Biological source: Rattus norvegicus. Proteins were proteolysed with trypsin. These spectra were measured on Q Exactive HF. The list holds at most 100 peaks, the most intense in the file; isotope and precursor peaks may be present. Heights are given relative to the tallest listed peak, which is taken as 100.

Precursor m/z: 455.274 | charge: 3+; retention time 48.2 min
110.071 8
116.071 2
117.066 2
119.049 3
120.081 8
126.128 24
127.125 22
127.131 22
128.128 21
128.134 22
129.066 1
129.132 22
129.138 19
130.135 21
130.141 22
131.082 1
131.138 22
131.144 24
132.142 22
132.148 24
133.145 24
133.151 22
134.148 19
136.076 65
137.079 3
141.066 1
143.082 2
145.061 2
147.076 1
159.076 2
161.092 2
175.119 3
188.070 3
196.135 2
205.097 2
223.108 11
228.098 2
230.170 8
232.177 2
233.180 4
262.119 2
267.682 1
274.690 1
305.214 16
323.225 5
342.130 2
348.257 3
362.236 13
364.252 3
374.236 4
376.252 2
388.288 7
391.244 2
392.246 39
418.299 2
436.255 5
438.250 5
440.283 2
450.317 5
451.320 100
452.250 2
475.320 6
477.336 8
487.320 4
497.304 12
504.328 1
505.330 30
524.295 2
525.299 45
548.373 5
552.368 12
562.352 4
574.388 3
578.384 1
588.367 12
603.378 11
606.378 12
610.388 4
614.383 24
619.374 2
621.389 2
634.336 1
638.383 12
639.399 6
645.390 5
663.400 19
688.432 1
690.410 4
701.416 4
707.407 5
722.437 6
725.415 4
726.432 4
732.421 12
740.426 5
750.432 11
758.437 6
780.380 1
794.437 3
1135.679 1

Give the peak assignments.
GS-CO internal = 117.066; tag reporter = 126.128; tag reporter = 127.125; tag reporter = 127.131; tag reporter = 128.128; tag reporter = 128.134; tag reporter = 129.132; tag reporter = 129.138; tag reporter = 130.135; tag reporter = 130.141; TG-CO internal = 131.082; tag reporter = 131.138; tag reporter = 131.144; tag reporter = 132.142; tag reporter = 132.148; tag reporter = 133.145; tag reporter = 133.151; tag reporter = 134.148; Y immonium = 136.076; Y immonium isotope = 137.079; TG-H2O internal = 141.066; GS internal = 145.061; TG internal = 159.076; tag ion = 305.214; a1 = 364.252; b1 = 392.246; y1 = 451.320; a2 = 477.336; b2-H2O = 487.320; b2 = 505.330; a3 = 578.384; b3-H2O = 588.367; b3 = 606.378; y2 = 614.383; b4-H2O = 645.390; b4 = 663.400; y3 = 701.416; a5 = 722.437; b5-H2O = 732.421; y4-H2O = 740.426; b5 = 750.432; y4 = 758.437

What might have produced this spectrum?
1. (+304.21)-SITGSYK(+304.21) (99%)